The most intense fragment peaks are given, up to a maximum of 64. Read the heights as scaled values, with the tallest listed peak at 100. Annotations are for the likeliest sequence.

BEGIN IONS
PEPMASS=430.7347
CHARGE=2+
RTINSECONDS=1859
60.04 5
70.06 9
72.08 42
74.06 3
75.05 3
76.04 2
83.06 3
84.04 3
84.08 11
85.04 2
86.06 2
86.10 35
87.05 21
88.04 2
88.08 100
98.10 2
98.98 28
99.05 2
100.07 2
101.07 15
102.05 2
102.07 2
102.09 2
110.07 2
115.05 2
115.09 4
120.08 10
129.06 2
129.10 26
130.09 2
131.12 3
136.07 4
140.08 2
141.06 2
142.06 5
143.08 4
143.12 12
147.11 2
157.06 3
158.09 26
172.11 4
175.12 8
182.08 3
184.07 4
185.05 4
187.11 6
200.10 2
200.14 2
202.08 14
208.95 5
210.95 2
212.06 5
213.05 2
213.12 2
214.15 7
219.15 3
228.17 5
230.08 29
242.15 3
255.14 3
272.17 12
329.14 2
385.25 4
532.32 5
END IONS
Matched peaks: imm P (70.06) | imm V (72.08) | imm L/I (86.10) | a1 (87.05) | imm D (88.04) | b1 (115.05) | imm F (120.08) | y1-NH3 (158.09) | y1 (175.12) | a2 (202.08) | b2-H2O (212.06) | b2 (230.08) | y2-NH3 (255.14) | y2 (272.17) | b3 (329.14) | y3 (385.25) | y4 (532.32)
Best match: [+57.0215]-GDVFIPR, 0.80

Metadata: Recorded for this sample: genotype: wild type. Digestion was done with trypsin. The method of fragmentation was HCD.